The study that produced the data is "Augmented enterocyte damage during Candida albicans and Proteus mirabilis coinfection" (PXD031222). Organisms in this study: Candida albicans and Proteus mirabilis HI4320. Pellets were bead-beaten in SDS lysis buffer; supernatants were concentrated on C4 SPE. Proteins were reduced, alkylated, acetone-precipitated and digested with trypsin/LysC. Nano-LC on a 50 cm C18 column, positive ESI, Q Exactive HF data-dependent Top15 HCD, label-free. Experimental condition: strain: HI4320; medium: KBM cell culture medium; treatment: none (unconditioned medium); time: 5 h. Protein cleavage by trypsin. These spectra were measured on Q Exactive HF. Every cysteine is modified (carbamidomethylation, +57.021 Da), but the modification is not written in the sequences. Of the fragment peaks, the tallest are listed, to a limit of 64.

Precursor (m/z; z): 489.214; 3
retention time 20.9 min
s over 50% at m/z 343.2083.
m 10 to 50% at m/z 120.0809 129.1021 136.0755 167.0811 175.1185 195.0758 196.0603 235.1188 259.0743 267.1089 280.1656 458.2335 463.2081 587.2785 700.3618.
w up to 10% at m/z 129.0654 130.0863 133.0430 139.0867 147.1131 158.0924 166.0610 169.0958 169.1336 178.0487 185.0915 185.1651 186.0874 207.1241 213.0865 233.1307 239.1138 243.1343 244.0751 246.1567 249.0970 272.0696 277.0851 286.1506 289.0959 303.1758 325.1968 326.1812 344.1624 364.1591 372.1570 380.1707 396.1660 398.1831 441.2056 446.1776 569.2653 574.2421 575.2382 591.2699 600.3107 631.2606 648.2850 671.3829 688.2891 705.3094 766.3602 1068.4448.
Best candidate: YPHEFSGGQCQR (confidence 0.99)
Modified residues: only the fixed ones
Intensity explained: 34%
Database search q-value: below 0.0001
Protein match: Oligopeptide ABC transporter, ATP-binding protein (oppF, B4EXA6)
Precursor neutral mass: 1464.620 Da
Residues the ladder does not order: Y1-H3, E4-S6
Assigned peaks: 120.0809 -> F immonium | 133.0430 -> C(cam) immonium | 136.0755 -> Y immonium | 158.0924 -> y1-NH3 | 175.1185 -> y1 | 233.1307 -> a2 | 286.1506 -> y2-NH3 | 303.1758 -> y2 | 364.1591 -> internal PHE | 372.1570 -> b6-H2O 2+ | 380.1707 -> b3-H2O | 398.1831 -> b3 | 446.1776 -> y3-NH3 | 463.2081 -> y3 | 574.2421 -> y4-NH3 | 591.2699 -> y4 | 631.2606 -> y5-NH3 | 648.2850 -> y5 | 688.2891 -> y6-NH3 | 705.3094 -> y6 | 1068.4448 -> y9
Looks chimeric with: EM(ox)LEDPAR (2+, m/z 488.72): 246.1567 -> y2 | 277.0851 -> b2 | 343.2083 -> y3 | 458.2335 -> y4 | 587.2785 -> y5 | 700.3618 -> y6